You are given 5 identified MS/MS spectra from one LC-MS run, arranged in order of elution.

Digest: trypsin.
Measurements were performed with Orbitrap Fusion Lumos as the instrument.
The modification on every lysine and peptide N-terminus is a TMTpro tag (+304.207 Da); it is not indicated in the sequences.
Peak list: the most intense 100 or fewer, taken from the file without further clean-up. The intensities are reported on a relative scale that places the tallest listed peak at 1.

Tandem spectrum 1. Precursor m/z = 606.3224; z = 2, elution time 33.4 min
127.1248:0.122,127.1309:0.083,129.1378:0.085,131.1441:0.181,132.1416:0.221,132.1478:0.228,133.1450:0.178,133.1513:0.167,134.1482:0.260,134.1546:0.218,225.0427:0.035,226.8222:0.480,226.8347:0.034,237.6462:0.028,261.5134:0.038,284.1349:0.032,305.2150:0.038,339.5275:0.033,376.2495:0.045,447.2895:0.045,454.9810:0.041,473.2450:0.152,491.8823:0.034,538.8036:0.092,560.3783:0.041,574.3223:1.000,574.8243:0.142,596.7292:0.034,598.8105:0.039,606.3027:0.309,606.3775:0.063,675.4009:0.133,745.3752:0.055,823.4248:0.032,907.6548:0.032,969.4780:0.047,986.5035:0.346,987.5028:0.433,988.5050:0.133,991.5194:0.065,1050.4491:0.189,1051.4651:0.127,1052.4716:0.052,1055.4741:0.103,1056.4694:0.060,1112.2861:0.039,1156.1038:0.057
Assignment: AALDNM[Oxidation]TR, probability 90%
Chemical formula: C43[13C]7H87N13[15N]2O17S
Mass error: +0.2 ppm
Bonds covered: 4 of 7
Observed mass: 1210.630 Da
Explained peaks:
| m/z | ion |
|---|---|
| 127.1248 | tag reporter |
| 127.1309 | tag reporter |
| 129.1378 | tag reporter |
| 131.1441 | tag reporter |
| 132.1416 | tag reporter |
| 132.1478 | tag reporter |
| 133.1450 | tag reporter |
| 133.1513 | tag reporter |
| 134.1482 | tag reporter |
| 134.1546 | tag reporter |
| 305.2150 | cleaved tag |
| 376.2495 | b1 |
| 447.2895 | b2 |
| 473.2450 | y4-CH4SO |
| 560.3783 | b3 |
| 574.3223 | precursor-CH4SO++ |
| 574.8243 | precursor-CH4SO++ isotope |
| 675.4009 | b4 |

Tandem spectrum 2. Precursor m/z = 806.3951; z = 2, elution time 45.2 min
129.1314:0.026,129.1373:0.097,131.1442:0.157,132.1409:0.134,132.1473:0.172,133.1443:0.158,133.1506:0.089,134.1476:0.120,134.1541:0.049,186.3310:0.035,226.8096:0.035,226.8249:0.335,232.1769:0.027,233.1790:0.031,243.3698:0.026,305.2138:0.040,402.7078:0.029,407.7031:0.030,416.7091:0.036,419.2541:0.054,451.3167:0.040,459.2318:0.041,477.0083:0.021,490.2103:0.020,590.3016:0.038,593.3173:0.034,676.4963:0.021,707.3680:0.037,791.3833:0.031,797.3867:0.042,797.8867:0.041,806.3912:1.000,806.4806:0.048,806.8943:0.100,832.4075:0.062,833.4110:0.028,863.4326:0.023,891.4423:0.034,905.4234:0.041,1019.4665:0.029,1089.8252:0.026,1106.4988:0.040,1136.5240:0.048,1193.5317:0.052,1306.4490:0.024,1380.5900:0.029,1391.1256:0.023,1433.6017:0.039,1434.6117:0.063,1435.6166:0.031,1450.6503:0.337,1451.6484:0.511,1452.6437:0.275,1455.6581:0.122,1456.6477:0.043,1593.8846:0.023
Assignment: NSSGGPSMGGPGFR, probability 99%
Chemical formula: C61[13C]7H107N19[15N]2O22S
Mass error: -2.4 ppm
Bonds covered: 7 of 13
Observed mass: 1610.776 Da
Explained peaks:
| m/z | ion |
|---|---|
| 129.1314 | tag reporter |
| 129.1373 | tag reporter |
| 131.1442 | tag reporter |
| 132.1409 | tag reporter |
| 132.1473 | tag reporter |
| 133.1443 | tag reporter |
| 133.1506 | tag reporter |
| 134.1476 | tag reporter |
| 134.1541 | tag reporter |
| 305.2138 | cleaved tag |
| 419.2541 | b1 |
| 459.2318 | y4-NH3 |
| 590.3016 | y6 |
| 593.3173 | b3 |
| 797.3867 | precursor-H2O++ |
| 797.8867 | precursor-H2O++ isotope |
| 806.3912 | precursor++ |
| 806.8943 | precursor++ isotope |
| 891.4423 | b7 |
| 905.4234 | y9 |
| 1019.4665 | y11 |
| 1106.4988 | y12 |
| 1136.5240 | b10 |
| 1193.5317 | y13 |

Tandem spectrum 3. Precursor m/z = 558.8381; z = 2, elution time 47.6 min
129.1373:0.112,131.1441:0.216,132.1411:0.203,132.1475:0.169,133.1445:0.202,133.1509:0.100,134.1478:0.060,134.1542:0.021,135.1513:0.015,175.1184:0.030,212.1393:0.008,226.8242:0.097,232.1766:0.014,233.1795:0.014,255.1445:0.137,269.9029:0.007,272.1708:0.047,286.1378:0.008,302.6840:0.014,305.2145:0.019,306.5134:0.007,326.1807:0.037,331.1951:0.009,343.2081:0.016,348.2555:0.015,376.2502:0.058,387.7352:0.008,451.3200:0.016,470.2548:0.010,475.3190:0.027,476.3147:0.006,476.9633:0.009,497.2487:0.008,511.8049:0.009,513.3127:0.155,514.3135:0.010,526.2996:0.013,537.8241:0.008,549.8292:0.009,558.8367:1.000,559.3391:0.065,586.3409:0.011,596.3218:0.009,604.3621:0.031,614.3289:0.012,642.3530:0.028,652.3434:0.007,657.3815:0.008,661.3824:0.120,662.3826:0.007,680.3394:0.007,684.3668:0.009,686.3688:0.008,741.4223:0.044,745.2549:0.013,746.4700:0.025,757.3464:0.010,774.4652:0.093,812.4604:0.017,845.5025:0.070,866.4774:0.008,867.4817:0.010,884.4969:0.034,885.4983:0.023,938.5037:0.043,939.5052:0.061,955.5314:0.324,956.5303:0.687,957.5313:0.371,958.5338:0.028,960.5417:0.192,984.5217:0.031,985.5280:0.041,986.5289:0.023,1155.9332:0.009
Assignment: AVEGLAPR, probability 99%
Chemical formula: C43[13C]7H86N12[15N]2O14
Mass error: -0.6 ppm
Bonds covered: 7 of 7
Observed mass: 1115.662 Da
Explained peaks:
| m/z | ion |
|---|---|
| 129.1373 | tag reporter |
| 131.1441 | tag reporter |
| 132.1411 | tag reporter |
| 132.1475 | tag reporter |
| 133.1445 | tag reporter |
| 133.1509 | tag reporter |
| 134.1478 | tag reporter |
| 134.1542 | tag reporter |
| 135.1513 | tag reporter |
| 175.1184 | y1 |
| 255.1445 | y2-NH3 |
| 272.1708 | y2 |
| 286.1378 | VEG internal |
| 305.2145 | cleaved tag |
| 326.1807 | y3-NH3 |
| 343.2081 | y3 |
| 348.2555 | a1 |
| 376.2502 | b1 |
| 475.3190 | b2 |
| 513.3127 | y5 |
| 514.3135 | y5 isotope |
| 549.8292 | precursor-H2O++ |
| 558.8367 | precursor++ |
| 559.3391 | precursor++ isotope |
| 604.3621 | b3 |
| 642.3530 | y6 |
| 661.3824 | b4 |
| 662.3826 | b4 isotope |
| 741.4223 | y7 |
| 746.4700 | a5 |
| 774.4652 | b5 |
| 845.5025 | b6 |

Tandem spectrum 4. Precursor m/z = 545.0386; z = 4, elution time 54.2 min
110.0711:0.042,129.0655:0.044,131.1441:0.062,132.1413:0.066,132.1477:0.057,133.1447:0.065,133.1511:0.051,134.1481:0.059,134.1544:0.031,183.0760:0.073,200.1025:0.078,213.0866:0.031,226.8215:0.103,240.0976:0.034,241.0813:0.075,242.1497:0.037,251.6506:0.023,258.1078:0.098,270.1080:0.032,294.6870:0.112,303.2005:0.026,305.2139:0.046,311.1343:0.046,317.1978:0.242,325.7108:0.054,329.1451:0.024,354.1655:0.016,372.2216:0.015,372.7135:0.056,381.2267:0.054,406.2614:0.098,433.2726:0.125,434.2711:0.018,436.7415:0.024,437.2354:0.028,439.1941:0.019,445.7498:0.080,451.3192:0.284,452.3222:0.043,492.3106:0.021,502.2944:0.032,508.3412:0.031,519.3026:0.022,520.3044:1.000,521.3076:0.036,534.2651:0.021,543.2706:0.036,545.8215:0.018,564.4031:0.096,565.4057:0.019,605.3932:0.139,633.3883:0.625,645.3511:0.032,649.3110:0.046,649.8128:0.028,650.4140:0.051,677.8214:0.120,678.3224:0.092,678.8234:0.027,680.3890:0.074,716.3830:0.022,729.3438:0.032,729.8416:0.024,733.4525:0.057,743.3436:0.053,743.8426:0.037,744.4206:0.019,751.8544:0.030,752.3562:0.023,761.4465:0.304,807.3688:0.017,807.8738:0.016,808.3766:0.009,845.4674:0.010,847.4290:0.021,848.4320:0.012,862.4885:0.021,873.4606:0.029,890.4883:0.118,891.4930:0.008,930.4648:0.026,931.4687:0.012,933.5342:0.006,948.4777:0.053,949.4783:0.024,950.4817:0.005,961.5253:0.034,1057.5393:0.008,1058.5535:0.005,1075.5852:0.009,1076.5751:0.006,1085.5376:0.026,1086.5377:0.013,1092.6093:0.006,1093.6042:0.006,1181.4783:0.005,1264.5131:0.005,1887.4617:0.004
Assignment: QPDAMTHPDGMQIK, probability 99%
Chemical formula: C81[13C]14H155N21[15N]4O28S2
Mass error: -0.6 ppm
Bonds covered: 11 of 13
Observed mass: 2176.125 Da
Explained peaks:
| m/z | ion |
|---|---|
| 110.0711 | imm(H) |
| 131.1441 | tag reporter |
| 132.1413 | tag reporter |
| 132.1477 | tag reporter |
| 133.1447 | tag reporter |
| 133.1511 | tag reporter |
| 134.1481 | tag reporter |
| 134.1544 | tag reporter |
| 305.2139 | cleaved tag |
| 433.2726 | b1 |
| 451.3192 | y1 |
| 452.3222 | y1 isotope |
| 534.2651 | b7-H2O++ |
| 543.2706 | b7++ |
| 564.4031 | y2 |
| 565.4057 | y2 isotope |
| 645.3511 | b3 |
| 649.3110 | b9++ |
| 649.8128 | b9++ isotope |
| 677.8214 | b10++ |
| 678.3224 | b10++ isotope |
| 678.8234 | b10++ 2nd isotope |
| 716.3830 | b4 |
| 743.3436 | b11++ |
| 743.8426 | b11++ isotope |
| 807.3688 | b12++ |
| 807.8738 | b12++ isotope |
| 808.3766 | b12++ 2nd isotope |
| 847.4290 | b5 |
| 848.4320 | b5 isotope |
| 930.4648 | b6-H2O |
| 931.4687 | b6-H2O isotope |
| 948.4777 | b6 |
| 949.4783 | b6 isotope |
| 950.4817 | b6 2nd isotope |
| 1057.5393 | a7 |
| 1075.5852 | y7-NH3 |
| 1085.5376 | b7 |
| 1086.5377 | b7 isotope |
| 1092.6093 | y7 |
| 1093.6042 | y7 isotope |

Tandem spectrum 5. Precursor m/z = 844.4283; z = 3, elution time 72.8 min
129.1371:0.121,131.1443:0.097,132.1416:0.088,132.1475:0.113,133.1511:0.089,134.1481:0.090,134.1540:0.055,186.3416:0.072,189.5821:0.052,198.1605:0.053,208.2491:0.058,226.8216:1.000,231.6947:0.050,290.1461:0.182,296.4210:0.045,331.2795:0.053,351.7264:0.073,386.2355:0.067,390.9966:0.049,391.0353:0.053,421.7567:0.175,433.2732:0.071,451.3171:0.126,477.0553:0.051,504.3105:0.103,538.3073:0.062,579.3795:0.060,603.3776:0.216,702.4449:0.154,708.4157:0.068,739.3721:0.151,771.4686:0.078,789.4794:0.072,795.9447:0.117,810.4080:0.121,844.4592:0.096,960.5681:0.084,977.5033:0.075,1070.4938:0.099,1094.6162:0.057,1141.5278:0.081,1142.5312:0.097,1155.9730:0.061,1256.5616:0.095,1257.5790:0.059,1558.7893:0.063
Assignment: QAVVSAQSSLDAMEAGYSVGTR, probability 90%
Chemical formula: C100[13C]7H176N28[15N]2O38S
Mass error: -1.1 ppm
Bonds covered: 10 of 21
Observed mass: 2530.263 Da
Explained peaks:
| m/z | ion |
|---|---|
| 129.1371 | tag reporter |
| 131.1443 | tag reporter |
| 132.1416 | tag reporter |
| 132.1475 | tag reporter |
| 133.1511 | tag reporter |
| 134.1481 | tag reporter |
| 134.1540 | tag reporter |
| 433.2732 | b1 |
| 504.3105 | b2 |
| 603.3776 | b3 |
| 702.4449 | b4 |
| 739.3721 | y7 |
| 771.4686 | b5-H2O |
| 789.4794 | b5 |
| 810.4080 | y8 |
| 1070.4938 | y10 |
| 1141.5278 | y11 |
| 1142.5312 | y11 isotope |
| 1256.5616 | y12 |